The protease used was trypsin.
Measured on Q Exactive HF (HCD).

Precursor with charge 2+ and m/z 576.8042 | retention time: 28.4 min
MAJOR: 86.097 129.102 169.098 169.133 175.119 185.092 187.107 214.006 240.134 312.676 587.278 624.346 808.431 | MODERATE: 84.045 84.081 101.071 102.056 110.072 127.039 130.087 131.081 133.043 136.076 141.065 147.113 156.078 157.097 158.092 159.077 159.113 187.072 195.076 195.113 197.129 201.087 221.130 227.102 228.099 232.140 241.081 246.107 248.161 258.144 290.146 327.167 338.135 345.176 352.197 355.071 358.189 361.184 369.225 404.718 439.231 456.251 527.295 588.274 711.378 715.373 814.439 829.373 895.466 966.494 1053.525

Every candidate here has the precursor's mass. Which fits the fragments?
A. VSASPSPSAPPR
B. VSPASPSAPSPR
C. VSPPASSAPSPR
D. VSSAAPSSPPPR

A - VSASPSPSAPPR. A count of matched b and y ions gives 14 for A, 7 for B, 6 for C and 8 for D.

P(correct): 99%
Identified fragments: 175.119 (y1), 369.225 (y3), 527.295 (y5), 624.346 (y6), 312.676 (y6^2), 711.378 (y7), 808.431 (y8), 404.718 (y8^2), 895.466 (y9), 966.494 (y10), 1053.525 (y11), 187.107 (b2), 258.144 (b3), 345.176 (b4), 158.092 (y1-NH3), 352.197 (y3-NH3), 439.231 (y9-H2O^2), 169.098 (b2-H2O), 240.134 (b3-H2O), 327.167 (b4-H2O), 159.113 (a2), 131.081 (int. SA-CO), 141.065 (int. SA-H2O), 157.097 (int. SP-CO), 159.077 (int. SA), 185.092 (int. SP), 195.113 (int. PP), 228.099 (int. SAS-H2O), 246.107 (int. SAS)